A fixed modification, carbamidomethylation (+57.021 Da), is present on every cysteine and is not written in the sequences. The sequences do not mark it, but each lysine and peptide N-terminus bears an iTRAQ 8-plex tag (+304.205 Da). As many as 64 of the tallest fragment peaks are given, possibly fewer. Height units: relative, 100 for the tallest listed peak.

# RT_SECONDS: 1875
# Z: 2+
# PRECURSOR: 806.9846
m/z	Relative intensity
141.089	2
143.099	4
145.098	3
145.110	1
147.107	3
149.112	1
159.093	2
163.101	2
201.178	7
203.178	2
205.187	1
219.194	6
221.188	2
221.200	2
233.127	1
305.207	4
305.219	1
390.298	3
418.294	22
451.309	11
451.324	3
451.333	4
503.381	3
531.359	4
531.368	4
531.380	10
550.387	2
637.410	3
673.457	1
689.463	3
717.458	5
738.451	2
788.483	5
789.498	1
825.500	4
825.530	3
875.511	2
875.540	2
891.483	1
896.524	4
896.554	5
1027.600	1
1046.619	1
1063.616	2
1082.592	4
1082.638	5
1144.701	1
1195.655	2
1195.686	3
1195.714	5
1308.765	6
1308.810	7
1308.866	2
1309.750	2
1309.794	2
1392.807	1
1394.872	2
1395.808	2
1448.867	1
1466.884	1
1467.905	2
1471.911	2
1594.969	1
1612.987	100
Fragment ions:
- imm W, 159.09
- a1, 390.30
- b1, 418.29
- y1, 451.32
- a2, 503.38
- b2, 531.38
- y2, 550.39
- y3, 637.41
- a3, 689.46
- b3, 717.46
- b4, 788.48
- y5, 825.50
- b5, 875.54
- y6, 896.52
- b7, 1063.62
- y8, 1195.69
- parent, 1612.99
Best hit: LLWASTSVK
Confidence: high
PTMs: only the fixed ones
Monoisotopic mass: 1611.9810 Da
Matched intensity: 57%
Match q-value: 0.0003
Stretches of unproven order: none

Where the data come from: The sample comes from Arachis hypogaea. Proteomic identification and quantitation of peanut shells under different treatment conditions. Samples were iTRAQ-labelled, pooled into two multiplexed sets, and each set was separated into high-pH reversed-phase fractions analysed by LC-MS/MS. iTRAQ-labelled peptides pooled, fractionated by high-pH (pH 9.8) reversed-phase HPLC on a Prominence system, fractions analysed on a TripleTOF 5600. Experimental condition: run type: fraction series; material: shell; extract: high-pH reversed-phase peptide fraction; itraq channels: mixed treatment conditions. The digest was prepared with trypsin. Spectra from TripleTOF 5600.